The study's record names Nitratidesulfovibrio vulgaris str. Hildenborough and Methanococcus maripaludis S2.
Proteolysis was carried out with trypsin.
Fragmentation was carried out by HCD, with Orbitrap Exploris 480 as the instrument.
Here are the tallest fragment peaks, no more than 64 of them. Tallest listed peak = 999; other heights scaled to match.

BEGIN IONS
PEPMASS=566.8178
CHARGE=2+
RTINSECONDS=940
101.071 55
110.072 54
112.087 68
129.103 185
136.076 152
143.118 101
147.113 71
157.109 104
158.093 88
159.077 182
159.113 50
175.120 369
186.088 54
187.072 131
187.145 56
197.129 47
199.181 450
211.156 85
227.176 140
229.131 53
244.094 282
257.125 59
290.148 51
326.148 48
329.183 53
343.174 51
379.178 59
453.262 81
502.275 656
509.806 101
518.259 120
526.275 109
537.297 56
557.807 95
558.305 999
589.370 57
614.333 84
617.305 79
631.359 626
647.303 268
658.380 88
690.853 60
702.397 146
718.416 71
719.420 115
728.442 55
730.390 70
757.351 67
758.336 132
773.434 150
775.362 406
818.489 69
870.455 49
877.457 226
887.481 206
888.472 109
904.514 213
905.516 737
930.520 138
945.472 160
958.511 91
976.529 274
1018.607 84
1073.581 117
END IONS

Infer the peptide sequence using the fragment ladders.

Precursor m/z = 566.8178, charge = 2+, neutral mass = 1131.621 Da.

The y ions, taken from the C-terminus, build up from water plus a proton (19.018):
y1 175.120: +156.102 = R
y? 502.275: +327.155 = an open gap
y? 617.305: +115.030 = D
y? 730.390: +113.085 = L/I
y? 877.457: +147.067 = F
y? 976.529: +99.072 = V
What is left from the last y ion to MH+: 156.10 = R

b ladder, starting at 1.007 for a proton, read from the N-terminus:
b? 631.359: +630.352 = an open gap
b? 702.397: +71.038 = A
b? 773.434: +71.037 = A
b? 887.481: +114.047 = N
b? 958.511: +71.030 = A
Step from the last b ion to MH+ less water: 156.11 = R

The peptide matched here is RVFLDAANAR; its mass is calculated as 1131.615 Da. Telling L from I takes more than these masses.

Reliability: confident
Assignments: 112.087: imm R-NH3 | 157.109: y1-H2O | 158.093: y1-NH3 | 175.120: y1 | 186.088: int(AN) | 229.131: y2-NH3 | 257.125: int(AAN) | 343.174: y3-NH3 | 502.275: y5 | 557.807: parent-H2O++ | 558.305: parent-NH3++ | 614.333: b5-NH3 | 617.305: y6 | 631.359: b5 | 702.397: b6 | 730.390: y7 | 773.434: b7 | 870.455: b8-NH3 | 877.457: y8 | 887.481: b8 | 930.520: a9 | 958.511: b9 | 976.529: y9
Another precursor seems to contribute: DAGLQEEVDR, charge 2, m/z 566.27; its peaks: 187.072: b2 | 244.094: b3 | 290.148: y2 | 518.259: y4 | 647.303: y5 | 775.362: y6 | 945.472: y8